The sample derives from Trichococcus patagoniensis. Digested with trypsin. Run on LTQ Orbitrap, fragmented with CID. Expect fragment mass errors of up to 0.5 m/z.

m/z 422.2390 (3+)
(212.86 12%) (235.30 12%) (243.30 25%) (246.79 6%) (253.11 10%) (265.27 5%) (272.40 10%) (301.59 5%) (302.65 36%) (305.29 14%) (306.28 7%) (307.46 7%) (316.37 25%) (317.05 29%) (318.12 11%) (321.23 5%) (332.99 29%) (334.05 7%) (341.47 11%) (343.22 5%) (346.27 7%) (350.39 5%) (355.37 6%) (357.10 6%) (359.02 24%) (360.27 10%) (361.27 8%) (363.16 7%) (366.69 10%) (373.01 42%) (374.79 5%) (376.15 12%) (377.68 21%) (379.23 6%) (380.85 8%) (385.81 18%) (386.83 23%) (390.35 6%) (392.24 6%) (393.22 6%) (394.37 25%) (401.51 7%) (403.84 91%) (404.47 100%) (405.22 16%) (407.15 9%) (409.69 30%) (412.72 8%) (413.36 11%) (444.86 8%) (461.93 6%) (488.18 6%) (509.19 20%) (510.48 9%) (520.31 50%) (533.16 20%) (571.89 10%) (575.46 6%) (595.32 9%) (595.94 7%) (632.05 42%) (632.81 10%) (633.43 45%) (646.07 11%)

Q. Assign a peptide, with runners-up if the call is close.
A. {"AKDFAVLFEPK": 0.95}

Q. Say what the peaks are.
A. y5++ or b6++ = 317.05, y6++ = 366.69, y3+ = 373.01, y4+ = 520.31, b5+ or y9++ = 533.16, b6+ = 632.05, y5+ = 633.43

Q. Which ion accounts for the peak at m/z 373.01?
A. The peak at m/z 373.01 is assigned to y3+, which represents the last 3 residues (EPK), charge 1+.

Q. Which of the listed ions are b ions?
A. b6.

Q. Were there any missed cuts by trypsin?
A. Yes, 1: after K2.

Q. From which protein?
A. dITP/XTP pyrophosphatase (C8U37_109122, A0A2T5IKL8), residues 19 to 29.